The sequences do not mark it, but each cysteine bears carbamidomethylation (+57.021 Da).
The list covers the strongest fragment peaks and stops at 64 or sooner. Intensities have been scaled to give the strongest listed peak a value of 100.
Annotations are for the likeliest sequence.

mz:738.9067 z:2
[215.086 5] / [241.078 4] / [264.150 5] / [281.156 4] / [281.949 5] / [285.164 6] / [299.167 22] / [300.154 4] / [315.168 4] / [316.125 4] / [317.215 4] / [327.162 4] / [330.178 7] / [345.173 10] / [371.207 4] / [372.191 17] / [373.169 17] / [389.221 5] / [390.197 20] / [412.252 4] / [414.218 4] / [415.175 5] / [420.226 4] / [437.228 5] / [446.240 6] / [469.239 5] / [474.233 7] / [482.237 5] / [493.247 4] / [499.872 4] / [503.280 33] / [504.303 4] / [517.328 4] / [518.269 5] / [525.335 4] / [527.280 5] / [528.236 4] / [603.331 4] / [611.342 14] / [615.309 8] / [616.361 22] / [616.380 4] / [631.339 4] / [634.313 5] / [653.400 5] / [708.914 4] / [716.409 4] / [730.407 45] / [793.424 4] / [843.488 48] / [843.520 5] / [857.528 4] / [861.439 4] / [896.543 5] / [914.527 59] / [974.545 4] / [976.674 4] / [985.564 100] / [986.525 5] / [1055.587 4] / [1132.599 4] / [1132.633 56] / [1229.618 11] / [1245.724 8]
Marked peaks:
327.162 → b4-H2O
345.173 → b4
372.191 → y3-H2O
373.169 → y3-NH3
390.197 → y3
412.252 → int ALNI
474.233 → b5-H2O
503.280 → y4
616.361 → y5
634.313 → b7
730.407 → y6
843.488 → y7
861.439 → b9
914.527 → y8
985.564 → y9
1132.633 → y10
1245.724 → y11
Candidate: GSSLFAALNILQDK - secure
Mods: none
Molecular formula: C66H109N17O21
Calculated monoisotopic mass: 1475.7984 Da
Intensity explained: 65%
Cleavages seen: 9 of 13
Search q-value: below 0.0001
Order not fixed by the main ion series: G1-S3, Q12-K14

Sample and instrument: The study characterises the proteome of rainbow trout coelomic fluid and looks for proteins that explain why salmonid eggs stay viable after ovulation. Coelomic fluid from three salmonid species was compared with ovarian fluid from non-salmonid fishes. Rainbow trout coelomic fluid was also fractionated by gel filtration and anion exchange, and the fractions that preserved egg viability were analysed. Digest: trypsin. Instrument: timsTOF Pro.